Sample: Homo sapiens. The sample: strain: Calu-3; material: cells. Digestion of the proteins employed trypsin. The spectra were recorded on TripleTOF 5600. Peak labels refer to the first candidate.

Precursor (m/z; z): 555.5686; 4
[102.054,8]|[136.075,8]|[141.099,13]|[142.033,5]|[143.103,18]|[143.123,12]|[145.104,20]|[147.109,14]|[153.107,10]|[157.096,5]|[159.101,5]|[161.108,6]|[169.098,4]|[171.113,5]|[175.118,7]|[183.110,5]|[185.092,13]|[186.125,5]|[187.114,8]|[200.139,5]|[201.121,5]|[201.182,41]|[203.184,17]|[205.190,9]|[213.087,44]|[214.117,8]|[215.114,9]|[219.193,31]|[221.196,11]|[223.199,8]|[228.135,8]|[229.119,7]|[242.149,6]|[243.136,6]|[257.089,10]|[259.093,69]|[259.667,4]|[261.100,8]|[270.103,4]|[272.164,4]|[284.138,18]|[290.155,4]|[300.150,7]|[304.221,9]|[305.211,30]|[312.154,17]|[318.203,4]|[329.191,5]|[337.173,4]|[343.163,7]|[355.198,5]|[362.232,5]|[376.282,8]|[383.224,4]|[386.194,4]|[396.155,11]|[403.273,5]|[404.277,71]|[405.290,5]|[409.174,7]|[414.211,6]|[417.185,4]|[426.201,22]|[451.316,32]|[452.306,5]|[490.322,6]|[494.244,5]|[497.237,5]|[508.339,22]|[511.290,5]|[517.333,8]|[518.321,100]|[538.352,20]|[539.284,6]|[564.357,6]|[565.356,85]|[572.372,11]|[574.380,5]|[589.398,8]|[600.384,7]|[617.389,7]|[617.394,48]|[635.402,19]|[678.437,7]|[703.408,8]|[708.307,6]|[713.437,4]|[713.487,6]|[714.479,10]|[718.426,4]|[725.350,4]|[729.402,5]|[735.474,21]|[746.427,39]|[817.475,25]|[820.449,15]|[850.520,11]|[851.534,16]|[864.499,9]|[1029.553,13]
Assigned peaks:
mz,ion
451.316,y1
508.339,y2
565.356,y3
678.437,y4
735.474,y5
864.499,y6
404.277,b1
518.321,b2
617.394,b3
746.427,b4
817.475,b5
1029.553,b7
718.426,y5-17
729.402,b4-17
376.282,a1
490.322,a2
589.398,a3
228.135,internal GLG
312.154,internal PDV
102.054,imm E
305.211,cleaved tag
Possible sequences:
1. [iTRAQ8plex]-VNVEAPDVNLEGLGGK[iTRAQ8plex] (secure)
Mods: an iTRAQ 8-plex tag on the N-terminus and an iTRAQ 8-plex tag on K16
Calculated mass: 2218.2419 Da
Explained intensity: 42%
Bond coverage: 12 of 15
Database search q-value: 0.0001
From protein: Neuroblast differentiation-associated protein AHNAK (AHNAK, Q09666)
Position in protein: 664-679
Species: Homo sapiens
Measured neutral mass: 2218.245 Da
Residues the ladder does not order: P6-D7, V8-L10